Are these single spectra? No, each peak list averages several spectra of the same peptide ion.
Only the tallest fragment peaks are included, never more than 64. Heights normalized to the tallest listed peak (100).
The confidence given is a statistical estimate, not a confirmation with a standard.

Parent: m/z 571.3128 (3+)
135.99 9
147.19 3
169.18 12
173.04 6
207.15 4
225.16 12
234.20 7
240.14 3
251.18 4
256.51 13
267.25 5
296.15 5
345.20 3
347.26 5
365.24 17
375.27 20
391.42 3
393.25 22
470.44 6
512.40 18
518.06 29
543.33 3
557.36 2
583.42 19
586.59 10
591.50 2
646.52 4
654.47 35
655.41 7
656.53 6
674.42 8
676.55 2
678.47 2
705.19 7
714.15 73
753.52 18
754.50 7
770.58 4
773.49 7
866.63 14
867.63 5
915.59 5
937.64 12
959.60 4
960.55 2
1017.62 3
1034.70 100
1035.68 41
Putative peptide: GDLPASHPALVAAHLSR
Estimated confidence: 99%
Competing matches: none
Explained intensity: 74%; Cleavages seen: 11 of 16; Order not fixed by the main ion series: G1-D2, P4-S6, L15-R17
Peak assignments: 1034.70 (y10), 714.15 (y14++), 1035.68 (y10 isotope), 654.47 (y6), 518.06 (y10++), 375.27 (y3), 583.42 (y5), 753.52 (y7), 512.40 (y4), 365.24 (b4-H2O), 866.63 (y8), 937.64 (y9), 586.59 (y11++), 655.41 (y6 isotope), 754.50 (y7 isotope), 173.04 (b2), 867.63 (y8 isotope), 770.58 (y15++), 959.60 (b10), 1017.62 (y10-NH3), 678.47 (b7), 960.55 (b10 isotope)

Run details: In terms of species, the sample is from Zea mays. Which fragmentation method? HCD. Fragment tolerance: 0.5 m/z.